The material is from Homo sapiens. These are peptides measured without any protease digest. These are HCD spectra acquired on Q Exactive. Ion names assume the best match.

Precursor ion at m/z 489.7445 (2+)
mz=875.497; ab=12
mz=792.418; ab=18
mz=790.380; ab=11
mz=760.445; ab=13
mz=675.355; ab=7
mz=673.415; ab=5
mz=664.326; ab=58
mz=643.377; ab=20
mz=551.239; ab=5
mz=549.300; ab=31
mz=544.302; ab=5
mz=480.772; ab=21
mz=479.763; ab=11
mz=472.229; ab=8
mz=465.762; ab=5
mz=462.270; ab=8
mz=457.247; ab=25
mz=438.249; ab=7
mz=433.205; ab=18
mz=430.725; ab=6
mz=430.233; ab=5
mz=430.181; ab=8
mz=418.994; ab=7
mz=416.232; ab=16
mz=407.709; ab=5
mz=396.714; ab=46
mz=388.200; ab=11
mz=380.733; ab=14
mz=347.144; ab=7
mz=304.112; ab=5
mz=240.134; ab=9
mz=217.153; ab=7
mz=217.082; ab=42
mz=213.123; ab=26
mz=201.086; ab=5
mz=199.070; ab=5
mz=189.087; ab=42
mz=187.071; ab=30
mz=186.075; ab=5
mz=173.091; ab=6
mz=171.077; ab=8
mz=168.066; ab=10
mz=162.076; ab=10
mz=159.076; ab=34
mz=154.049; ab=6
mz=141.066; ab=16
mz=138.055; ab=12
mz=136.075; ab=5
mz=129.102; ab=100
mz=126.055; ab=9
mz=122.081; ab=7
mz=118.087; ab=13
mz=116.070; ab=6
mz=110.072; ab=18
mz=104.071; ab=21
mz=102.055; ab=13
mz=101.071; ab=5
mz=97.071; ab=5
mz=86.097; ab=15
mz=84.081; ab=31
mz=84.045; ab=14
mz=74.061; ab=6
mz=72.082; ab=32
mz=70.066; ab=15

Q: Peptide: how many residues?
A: 9 amino acid residues.

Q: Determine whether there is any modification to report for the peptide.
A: No, none.

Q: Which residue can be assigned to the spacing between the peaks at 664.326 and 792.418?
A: Between the peaks lies a gap of 128.092, matching lysine (K), for which the residue mass is 128.095.

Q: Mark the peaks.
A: y6 = 664.326, y7++ = 396.714, a2 = 159.076, y5 = 549.300, Imm-K-NH3 = 84.081, b2 = 187.071, y7 = 792.418, Imm-L/I = 86.097, Imm-E-H2O = 84.045, Imm-E = 102.055, y7-NH3++ = 388.200, y4 = 462.270

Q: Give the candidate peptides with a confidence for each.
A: GEKDSSSRL (high)

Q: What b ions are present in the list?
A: b2.

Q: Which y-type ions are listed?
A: y4, y5, y6 and y7.

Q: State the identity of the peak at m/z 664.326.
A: m/z 664.326 = y6; the last 6 residues (DSSSRL), charge 1+.

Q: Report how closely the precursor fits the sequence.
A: Since the calculated m/z is 489.7462, the error works out to -3.4 ppm.